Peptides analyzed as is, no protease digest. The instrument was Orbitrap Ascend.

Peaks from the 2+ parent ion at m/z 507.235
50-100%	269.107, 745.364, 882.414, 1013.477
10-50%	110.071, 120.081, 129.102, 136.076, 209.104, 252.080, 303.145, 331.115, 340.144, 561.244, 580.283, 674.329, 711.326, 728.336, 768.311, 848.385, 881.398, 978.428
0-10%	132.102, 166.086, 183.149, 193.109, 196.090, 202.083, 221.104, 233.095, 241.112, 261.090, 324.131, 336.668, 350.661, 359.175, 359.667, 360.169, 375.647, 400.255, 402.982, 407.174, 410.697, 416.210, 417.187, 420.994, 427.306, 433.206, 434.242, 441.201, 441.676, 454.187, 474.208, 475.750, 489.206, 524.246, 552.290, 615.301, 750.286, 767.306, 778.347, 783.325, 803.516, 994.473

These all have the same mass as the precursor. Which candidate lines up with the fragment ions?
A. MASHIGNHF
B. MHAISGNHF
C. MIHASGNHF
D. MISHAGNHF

MHAISGNHF (B). In terms of matched b and y ions, the counts are 7 for A, 12 for B, 8 for C and 7 for D.

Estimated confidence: confident, 99%
Assigned peaks: imm(H) = 110.071; imm(F) = 120.081; y1 = 166.086; internal-HA = 209.104; a2 = 241.112; b2 = 269.107; y2 = 303.145; b3 = 340.144; y3 = 417.187; y8-NH3(2+) = 433.206; y4 = 474.208; y5 = 561.244; y6 = 674.329; b7 = 711.326; y7-NH3 = 728.336; y7 = 745.364; b8 = 848.385; y8 = 882.414